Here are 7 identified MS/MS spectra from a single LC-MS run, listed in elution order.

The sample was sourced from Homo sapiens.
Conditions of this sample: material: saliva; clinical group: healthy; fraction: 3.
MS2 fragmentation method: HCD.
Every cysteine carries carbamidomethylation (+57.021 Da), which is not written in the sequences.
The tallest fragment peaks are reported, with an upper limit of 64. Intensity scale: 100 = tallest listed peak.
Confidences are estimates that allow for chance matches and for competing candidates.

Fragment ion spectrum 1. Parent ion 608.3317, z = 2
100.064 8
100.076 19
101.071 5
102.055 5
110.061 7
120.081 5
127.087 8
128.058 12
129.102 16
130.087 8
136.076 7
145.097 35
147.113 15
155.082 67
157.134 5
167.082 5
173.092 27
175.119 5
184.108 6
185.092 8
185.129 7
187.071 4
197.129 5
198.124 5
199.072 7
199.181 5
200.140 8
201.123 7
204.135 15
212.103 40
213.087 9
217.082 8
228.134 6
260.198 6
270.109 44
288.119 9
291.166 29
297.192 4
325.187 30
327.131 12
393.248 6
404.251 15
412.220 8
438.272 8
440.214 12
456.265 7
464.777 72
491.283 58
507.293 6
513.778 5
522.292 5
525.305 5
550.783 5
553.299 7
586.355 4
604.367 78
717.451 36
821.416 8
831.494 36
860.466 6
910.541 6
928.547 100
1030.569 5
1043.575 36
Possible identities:
1. ATDPNILSLSGK, secure
Peaks accounted for:
100.064 8 ?
100.076 19 ?
101.071 5 ?
102.055 5 ?
110.061 7 ?
120.081 5 ?
127.087 8 ?
128.058 12 ?
129.102 16 y(1)-H2O
130.087 8 y(1)-NH3
136.076 7 ?
145.097 35 a(2)
147.113 15 y(1)
155.082 67 b(2)-H2O
157.134 5 ?
167.082 5 ?
173.092 27 b(2)
175.119 5 ?
184.108 6 int PN-CO
185.092 8 int DP-CO
185.129 7 ?
187.071 4 ?
197.129 5 ?
198.124 5 ?
199.072 7 int TD-H2O
199.181 5 ?
200.140 8 int NI-CO
201.123 7 int LS
204.135 15 y(2)
212.103 40 int PN
213.087 9 int DP
217.082 8 int TD
228.134 6 int NI
260.198 6 ?
270.109 44 b(3)-H2O
288.119 9 b(3)
291.166 29 y(3)
297.192 4 ?
325.187 30 int PNI
327.131 12 int DPN
393.248 6 ?
404.251 15 y(4)
412.220 8 ?
438.272 8 int PNIL
440.214 12 int DPNI
456.265 7 y(9)-NH3++
464.777 72 y(9)++
491.283 58 y(5)
507.293 6 ?
513.778 5 y(10)-NH3++
522.292 5 y(10)++
525.305 5 int PNILS
550.783 5 ?
553.299 7 ?
586.355 4 y(6)-H2O
604.367 78 y(6)
717.451 36 y(7)
821.416 8 ?
831.494 36 y(8)
860.466 6 ?
910.541 6 y(9)-H2O
928.547 100 y(9)
1030.569 5 ?
1043.575 36 y(10)

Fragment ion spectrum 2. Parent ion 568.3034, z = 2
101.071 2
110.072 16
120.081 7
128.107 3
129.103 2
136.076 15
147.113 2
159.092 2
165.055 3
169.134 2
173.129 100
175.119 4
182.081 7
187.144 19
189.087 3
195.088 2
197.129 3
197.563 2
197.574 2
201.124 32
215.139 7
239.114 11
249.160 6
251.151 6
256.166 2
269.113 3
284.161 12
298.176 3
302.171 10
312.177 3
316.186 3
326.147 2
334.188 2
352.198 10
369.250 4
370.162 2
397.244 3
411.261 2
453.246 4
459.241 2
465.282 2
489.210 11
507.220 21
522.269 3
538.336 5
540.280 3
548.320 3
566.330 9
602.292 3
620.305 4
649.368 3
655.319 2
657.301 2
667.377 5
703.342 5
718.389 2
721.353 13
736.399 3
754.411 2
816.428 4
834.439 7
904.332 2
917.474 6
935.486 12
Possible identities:
1. SLTLTIHTSY, secure
Peaks accounted for:
101.071 2 ?
110.072 16 imm(H)
120.081 7 ?
128.107 3 ?
129.103 2 ?
136.076 15 imm(Y)
147.113 2 ?
159.092 2 ?
165.055 3 ?
169.134 2 ?
173.129 100 a(2)
175.119 4 ?
182.081 7 y(1)
187.144 19 int LT-CO
189.087 3 int TS
195.088 2 ?
197.129 3 int LT-H2O
197.563 2 ?
197.574 2 ?
201.124 32 b(2)
215.139 7 int LT
239.114 11 int HT
249.160 6 ?
251.151 6 int IH
256.166 2 ?
269.113 3 y(2)
284.161 12 b(3)-H2O
298.176 3 int TLT-H2O
302.171 10 b(3)
312.177 3 ?
316.186 3 int TLT
326.147 2 int HTS
334.188 2 int TIH-H2O
352.198 10 int TIH
369.250 4 ?
370.162 2 y(3)
397.244 3 b(4)-H2O
411.261 2 ?
453.246 4 int TIHT
459.241 2 y(8)-H2O++
465.282 2 int LTIH
489.210 11 y(4)-H2O
507.220 21 y(4)
522.269 3 ?
538.336 5 ?
540.280 3 ?
548.320 3 ?
566.330 9 ?
602.292 3 y(5)-H2O
620.305 4 y(5)
649.368 3 ?
655.319 2 ?
657.301 2 ?
667.377 5 ?
703.342 5 y(6)-H2O
718.389 2 ?
721.353 13 y(6)
736.399 3 ?
754.411 2 ?
816.428 4 y(7)-H2O
834.439 7 y(7)
904.332 2 ?
917.474 6 y(8)-H2O
935.486 12 y(8)

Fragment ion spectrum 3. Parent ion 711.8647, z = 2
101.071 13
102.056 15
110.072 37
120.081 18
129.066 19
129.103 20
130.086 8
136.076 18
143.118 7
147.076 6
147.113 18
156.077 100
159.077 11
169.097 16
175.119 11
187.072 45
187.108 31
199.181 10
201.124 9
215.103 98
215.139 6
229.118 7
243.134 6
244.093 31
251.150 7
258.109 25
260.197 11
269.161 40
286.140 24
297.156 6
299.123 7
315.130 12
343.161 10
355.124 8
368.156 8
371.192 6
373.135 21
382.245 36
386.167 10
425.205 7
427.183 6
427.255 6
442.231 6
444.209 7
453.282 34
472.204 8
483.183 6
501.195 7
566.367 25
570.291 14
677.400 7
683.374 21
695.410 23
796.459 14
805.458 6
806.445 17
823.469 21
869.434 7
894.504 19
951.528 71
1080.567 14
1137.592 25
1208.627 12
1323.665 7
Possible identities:
1. VDAGEGAQELALLH, secure
Peaks accounted for:
101.071 13 imm(Q)
102.056 15 imm(E)
110.072 37 imm(H)
120.081 18 ?
129.066 19 int AG
129.103 20 ?
130.086 8 ?
136.076 18 ?
143.118 7 ?
147.076 6 ?
147.113 18 ?
156.077 100 y(1)
159.077 11 int DA-CO
169.097 16 ?
175.119 11 ?
187.072 45 int DA
187.108 31 a(2)
199.181 10 ?
201.124 9 ?
215.103 98 b(2)
215.139 6 int EL-CO
229.118 7 ?
243.134 6 int EL
244.093 31 int DAG
251.150 7 y(2)-H2O
258.109 25 int QE
260.197 11 ?
269.161 40 y(2)
286.140 24 b(3)
297.156 6 ?
299.123 7 ?
315.130 12 int AGEG
343.161 10 b(4)
355.124 8 ?
368.156 8 ?
371.192 6 int QEL
373.135 21 int DAGE
382.245 36 y(3)
386.167 10 int EGAQ
425.205 7 ?
427.183 6 ?
427.255 6 int ELAL
442.231 6 int AQEL
444.209 7 a(5)
453.282 34 y(4)
472.204 8 b(5)
483.183 6 ?
501.195 7 ?
566.367 25 y(5)
570.291 14 ?
677.400 7 y(6)-H2O
683.374 21 ?
695.410 23 y(6)
796.459 14 ?
805.458 6 y(7)-H2O
806.445 17 y(7)-NH3
823.469 21 y(7)
869.434 7 ?
894.504 19 y(8)
951.528 71 y(9)
1080.567 14 y(10)
1137.592 25 y(11)
1208.627 12 y(12)
1323.665 7 y(13)

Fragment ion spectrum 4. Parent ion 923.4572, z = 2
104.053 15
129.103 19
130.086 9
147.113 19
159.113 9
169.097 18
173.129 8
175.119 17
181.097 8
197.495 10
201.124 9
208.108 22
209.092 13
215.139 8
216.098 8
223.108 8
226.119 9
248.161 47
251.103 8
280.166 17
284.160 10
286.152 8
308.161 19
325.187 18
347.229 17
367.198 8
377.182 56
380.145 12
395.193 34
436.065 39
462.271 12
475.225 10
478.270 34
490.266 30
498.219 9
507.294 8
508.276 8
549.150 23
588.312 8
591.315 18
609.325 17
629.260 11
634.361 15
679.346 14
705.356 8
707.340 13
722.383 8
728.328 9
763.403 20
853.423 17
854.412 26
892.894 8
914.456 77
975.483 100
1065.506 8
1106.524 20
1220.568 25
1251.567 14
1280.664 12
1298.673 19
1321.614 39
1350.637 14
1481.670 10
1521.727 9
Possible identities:
1. QPVSLTNMPDEGVMVTK, secure
Peaks accounted for:
104.053 15 imm(M)
129.103 19 y(1)-H2O
130.086 9 y(1)-NH3
147.113 19 y(1)
159.113 9 ?
169.097 18 ?
173.129 8 int SL-CO
175.119 17 ?
181.097 8 ?
197.495 10 ?
201.124 9 int SL
208.108 22 b(2)-H2O
209.092 13 b(2)-NH3
215.139 8 int LT
216.098 8 int TN
223.108 8 ?
226.119 9 b(2)
248.161 47 y(2)
251.103 8 ?
280.166 17 ?
284.160 10 int PVS
286.152 8 ?
308.161 19 b(3)-NH3
325.187 18 b(3)
347.229 17 y(3)
367.198 8 ?
377.182 56 ?
380.145 12 ?
395.193 34 b(4)-NH3
436.065 39 ?
462.271 12 ?
475.225 10 ?
478.270 34 y(4)
490.266 30 ?
498.219 9 int PDEGV
507.294 8 b(5)-H2O
508.276 8 b(5)-NH3
549.150 23 ?
588.312 8 ?
591.315 18 ?
609.325 17 b(6)-NH3
629.260 11 int PDEGVM
634.361 15 y(6)
679.346 14 ?
705.356 8 ?
707.340 13 ?
722.383 8 b(7)-H2O
728.328 9 ?
763.403 20 y(7)
853.423 17 b(8)-H2O
854.412 26 b(8)-NH3
892.894 8 ?
914.456 77 p-H2O++
975.483 100 y(9)
1065.506 8 b(10)-H2O
1106.524 20 y(10)
1220.568 25 y(11)
1251.567 14 b(12)-H2O
1280.664 12 ?
1298.673 19 ?
1321.614 39 y(12)
1350.637 14 b(13)-H2O
1481.670 10 b(14)-H2O
1521.727 9 y(14)

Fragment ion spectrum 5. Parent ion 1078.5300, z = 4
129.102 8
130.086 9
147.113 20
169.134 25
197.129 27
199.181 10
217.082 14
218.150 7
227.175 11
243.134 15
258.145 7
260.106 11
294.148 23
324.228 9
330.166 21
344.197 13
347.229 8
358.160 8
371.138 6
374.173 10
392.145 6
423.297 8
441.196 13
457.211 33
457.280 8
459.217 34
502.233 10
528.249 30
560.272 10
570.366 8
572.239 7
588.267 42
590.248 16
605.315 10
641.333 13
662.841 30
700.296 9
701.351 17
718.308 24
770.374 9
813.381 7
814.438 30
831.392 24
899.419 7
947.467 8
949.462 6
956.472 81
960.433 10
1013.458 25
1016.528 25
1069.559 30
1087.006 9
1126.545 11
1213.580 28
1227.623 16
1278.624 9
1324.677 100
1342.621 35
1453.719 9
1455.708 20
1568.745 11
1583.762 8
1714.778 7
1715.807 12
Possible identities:
1. (+43.01)-MGSSNGVDQEHFSNVVKGEKILPVFDEPPNPTNVEESLK, probable
Peaks accounted for:
129.102 8 y(1)-H2O
130.086 9 y(1)-NH3
147.113 20 y(1)
169.134 25 ?
197.129 27 ?
199.181 10 ?
217.082 14 ?
218.150 7 ?
227.175 11 ?
243.134 15 ?
258.145 7 ?
260.106 11 ?
294.148 23 ?
324.228 9 int ILP
330.166 21 int ESL
344.197 13 int PVF
347.229 8 y(3)
358.160 8 int VEE
371.138 6 ?
374.173 10 ?
392.145 6 int FDE
423.297 8 int ILPV
441.196 13 ?
457.211 33 ?
457.280 8 int LPVF
459.217 34 ?
502.233 10 ?
528.249 30 ?
560.272 10 ?
570.366 8 ?
572.239 7 ?
588.267 42 int PVFDE
590.248 16 ?
605.315 10 y(5)
641.333 13 ?
662.841 30 y(12)++
700.296 9 ?
701.351 17 ?
718.308 24 ?
770.374 9 ?
813.381 7 ?
814.438 30 ?
831.392 24 ?
899.419 7 ?
947.467 8 y(17)-H2O++
949.462 6 ?
956.472 81 y(17)++
960.433 10 ?
1013.458 25 ?
1016.528 25 y(9)
1069.559 30 y(19)++
1087.006 9 ?
1126.545 11 ?
1213.580 28 ?
1227.623 16 y(11)
1278.624 9 ?
1324.677 100 y(12)
1342.621 35 ?
1453.719 9 y(13)
1455.708 20 ?
1568.745 11 y(14)
1583.762 8 ?
1714.778 7 ?
1715.807 12 y(15)

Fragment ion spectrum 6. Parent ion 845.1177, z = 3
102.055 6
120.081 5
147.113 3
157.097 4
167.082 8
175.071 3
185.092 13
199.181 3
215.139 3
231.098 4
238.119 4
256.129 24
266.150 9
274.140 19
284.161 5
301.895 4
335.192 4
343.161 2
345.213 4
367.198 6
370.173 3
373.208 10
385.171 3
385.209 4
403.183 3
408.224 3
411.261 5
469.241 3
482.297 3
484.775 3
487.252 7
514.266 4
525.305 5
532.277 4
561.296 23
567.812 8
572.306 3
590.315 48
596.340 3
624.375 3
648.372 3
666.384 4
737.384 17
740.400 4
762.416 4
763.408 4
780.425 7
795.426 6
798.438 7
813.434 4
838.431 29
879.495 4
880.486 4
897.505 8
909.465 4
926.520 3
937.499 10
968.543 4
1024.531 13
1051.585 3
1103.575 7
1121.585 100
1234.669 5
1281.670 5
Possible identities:
1. SSVVNPTLVATTQ(+0.98)IPSVTFPSASTK, secure
Peaks accounted for:
102.055 6 ?
120.081 5 imm(F)
147.113 3 y(1)
157.097 4 int PS-CO
167.082 8 int PS-H2O
175.071 3 b(2)
185.092 13 int PS
199.181 3 ?
215.139 3 int TL
231.098 4 int TQ(+0.98)
238.119 4 ?
256.129 24 b(3)-H2O
266.150 9 int PSV-H2O
274.140 19 b(3)
284.161 5 int PSV
301.895 4 ?
335.192 4 y(3)
343.161 2 int PSAS
345.213 4 a(4)
367.198 6 ?
370.173 3 ?
373.208 10 b(4)
385.171 3 ?
385.209 4 int PSVT
403.183 3 int ATTQ(+0.98)
408.224 3 ?
411.261 5 int PTLV
469.241 3 b(5)-H2O
482.297 3 int PTLVA
484.775 3 ?
487.252 7 b(5)
514.266 4 ?
525.305 5 ?
532.277 4 int PSVTF
561.296 23 y(11)++
567.812 8 ?
572.306 3 y(6)-H2O
590.315 48 y(6)
596.340 3 ?
624.375 3 ?
648.372 3 ?
666.384 4 ?
737.384 17 y(7)
740.400 4 ?
762.416 4 ?
763.408 4 ?
780.425 7 b(8)-H2O
795.426 6 ?
798.438 7 b(8)
813.434 4 ?
838.431 29 y(8)
879.495 4 b(9)-H2O
880.486 4 b(9)-NH3
897.505 8 b(9)
909.465 4 ?
926.520 3 ?
937.499 10 y(9)
968.543 4 b(10)
1024.531 13 y(10)
1051.585 3 b(11)-H2O
1103.575 7 y(11)-H2O
1121.585 100 y(11)
1234.669 5 y(12)
1281.670 5 b(13)-H2O

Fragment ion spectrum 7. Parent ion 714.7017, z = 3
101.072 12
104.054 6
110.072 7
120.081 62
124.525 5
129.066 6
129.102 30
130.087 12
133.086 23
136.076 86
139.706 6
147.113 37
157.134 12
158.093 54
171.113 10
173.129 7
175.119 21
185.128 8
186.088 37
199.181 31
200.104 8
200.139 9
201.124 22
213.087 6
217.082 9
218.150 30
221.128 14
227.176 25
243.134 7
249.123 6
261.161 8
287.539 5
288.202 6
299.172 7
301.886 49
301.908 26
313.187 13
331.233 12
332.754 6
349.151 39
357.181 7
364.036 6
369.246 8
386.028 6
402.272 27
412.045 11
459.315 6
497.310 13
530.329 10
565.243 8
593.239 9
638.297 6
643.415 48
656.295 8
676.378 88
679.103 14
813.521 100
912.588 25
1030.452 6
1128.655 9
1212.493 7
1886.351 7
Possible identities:
1. NAYGGFSSTQDTVVALQALAK as its M+1 isotope, probable
Peaks accounted for:
101.072 12 imm(Q)
104.054 6 ?
110.072 7 ?
120.081 62 imm(F)
124.525 5 ?
129.066 6 ?
129.102 30 y(1)-H2O
130.087 12 y(1)-NH3
133.086 23 ?
136.076 86 imm(Y)
139.706 6 ?
147.113 37 y(1)
157.134 12 int AL-CO
158.093 54 a(2)
171.113 10 int VA
173.129 7 ?
175.119 21 ?
185.128 8 int AL
186.088 37 b(2)
199.181 31 ?
200.104 8 int QA
200.139 9 y(2)-H2O
201.124 22 y(2)-NH3
213.087 6 ?
217.082 9 int DT
218.150 30 y(2)
221.128 14 ?
227.176 25 ?
243.134 7 ?
249.123 6 ?
261.161 8 ?
287.539 5 ?
288.202 6 ?
299.172 7 ?
301.886 49 ?
301.908 26 ?
313.187 13 int ALQ
331.233 12 y(3)
332.754 6 ?
349.151 39 b(3)
357.181 7 ?
364.036 6 ?
369.246 8 ?
386.028 6 ?
402.272 27 y(4)
412.045 11 ?
459.315 6 ?
497.310 13 ?
530.329 10 y(5)
565.243 8 ?
593.239 9 b(6)-NH3
638.297 6 ?
643.415 48 y(6)
656.295 8 ?
676.378 88 ?
679.103 14 ?
813.521 100 y(8)
912.588 25 y(9)
1030.452 6 ?
1128.655 9 y(11)
1212.493 7 b(12)-NH3
1886.351 7 ?